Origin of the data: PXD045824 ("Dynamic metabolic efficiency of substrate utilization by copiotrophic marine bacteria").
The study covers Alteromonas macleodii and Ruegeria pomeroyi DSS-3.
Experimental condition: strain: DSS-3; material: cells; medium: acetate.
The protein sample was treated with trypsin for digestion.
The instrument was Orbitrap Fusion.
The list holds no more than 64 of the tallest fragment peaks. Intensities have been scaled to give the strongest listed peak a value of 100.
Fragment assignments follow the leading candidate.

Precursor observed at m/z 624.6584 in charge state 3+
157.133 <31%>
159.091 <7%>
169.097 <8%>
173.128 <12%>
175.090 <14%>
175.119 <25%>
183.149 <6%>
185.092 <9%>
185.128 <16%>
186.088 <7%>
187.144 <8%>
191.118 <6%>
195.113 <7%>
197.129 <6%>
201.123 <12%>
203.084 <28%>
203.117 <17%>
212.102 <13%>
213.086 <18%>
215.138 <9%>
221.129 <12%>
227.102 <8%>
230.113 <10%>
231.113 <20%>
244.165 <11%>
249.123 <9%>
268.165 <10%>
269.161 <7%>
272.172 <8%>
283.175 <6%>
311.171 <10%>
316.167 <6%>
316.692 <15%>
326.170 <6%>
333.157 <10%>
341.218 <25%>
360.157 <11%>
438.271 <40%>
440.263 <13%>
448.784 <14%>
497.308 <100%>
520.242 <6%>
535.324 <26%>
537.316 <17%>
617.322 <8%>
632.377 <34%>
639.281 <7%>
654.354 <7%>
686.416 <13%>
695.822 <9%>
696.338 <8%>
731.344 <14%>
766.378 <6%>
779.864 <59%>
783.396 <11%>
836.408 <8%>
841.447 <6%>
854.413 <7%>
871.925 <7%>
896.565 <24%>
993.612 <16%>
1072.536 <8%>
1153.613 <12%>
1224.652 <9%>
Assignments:
ion	m/z
y2	244.165
y3	341.218
y4	438.271
y5	535.324
y5++	268.165
y6	632.377
y6++	316.692
b3	230.113
b3-H2O	212.102
b4-H2O	311.171
Ranking:
  GATVTFEGDITFPPPPPK isolated at M+1	0.90
Stretches of unproven order: G1-T3, V4-F12, P17-K18